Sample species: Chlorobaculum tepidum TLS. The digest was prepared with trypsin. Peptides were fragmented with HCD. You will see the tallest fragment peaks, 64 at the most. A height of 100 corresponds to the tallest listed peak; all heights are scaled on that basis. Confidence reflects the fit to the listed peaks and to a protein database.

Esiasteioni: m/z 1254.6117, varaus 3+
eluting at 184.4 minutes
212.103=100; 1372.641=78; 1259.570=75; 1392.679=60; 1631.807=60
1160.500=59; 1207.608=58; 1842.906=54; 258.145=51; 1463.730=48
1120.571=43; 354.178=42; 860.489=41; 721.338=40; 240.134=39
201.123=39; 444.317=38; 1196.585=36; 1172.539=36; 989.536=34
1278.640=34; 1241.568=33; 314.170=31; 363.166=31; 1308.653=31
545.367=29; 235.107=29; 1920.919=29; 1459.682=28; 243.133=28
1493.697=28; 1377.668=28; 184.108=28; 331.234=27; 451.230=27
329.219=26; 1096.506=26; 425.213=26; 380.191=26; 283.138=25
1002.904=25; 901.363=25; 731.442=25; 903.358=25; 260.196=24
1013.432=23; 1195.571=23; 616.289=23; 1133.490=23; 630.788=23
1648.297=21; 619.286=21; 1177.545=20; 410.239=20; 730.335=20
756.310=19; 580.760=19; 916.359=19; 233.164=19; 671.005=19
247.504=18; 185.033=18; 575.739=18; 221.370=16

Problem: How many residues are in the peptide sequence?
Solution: Peptide length = 35 residues.

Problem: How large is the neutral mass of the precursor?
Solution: The m/z less the proton mass (1.00728), all multiplied by 3, is 3760.813 Da.

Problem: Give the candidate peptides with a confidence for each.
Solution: SIGVAEM(ox)DGHFVISFLEAPNPAANASMEEWTLALK (near certain, 99%)

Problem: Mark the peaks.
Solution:
212.10	internal PN
1372.64	b13
1259.57	b12
1392.68	y12
1631.81	y15
1160.50	b11
1207.61	y10
1842.91	y17
258.15	b3
1463.73	y13
1120.57	y9
354.18	internal NPAA
860.49	y7
721.34	b14-H2O++
240.13	b3-H2O
201.12	b2
444.32	y4
989.54	y8
1278.64	y11
1241.57	b12-H2O
314.17	internal LEA
1308.65	b13-CH4SO
545.37	y5
235.11	internal SF
1459.68	b14
243.13	internal LE
184.11	internal PN-CO
331.23	y3
451.23	internal PNPAA
1096.51	b11-CH4SO
425.21	internal PAANA
380.19	internal APNP
283.14	internal APN
731.44	y6
260.20	y2
1013.43	b10
1195.57	y22++
410.24	b5-H2O
580.76	b11++

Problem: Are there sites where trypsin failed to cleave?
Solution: No site was missed.

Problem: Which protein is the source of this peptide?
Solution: Uncharacterized protein (CT2131, Q8KAM5), residues 109 to 143.

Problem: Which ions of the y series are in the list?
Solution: y2, y3, y4, y5, y6, y7, y8, y9, y10, y11, y12, y13, y15, y17 and y22.

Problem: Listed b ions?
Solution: b2, b3, b10, b11, b12, b13 and b14.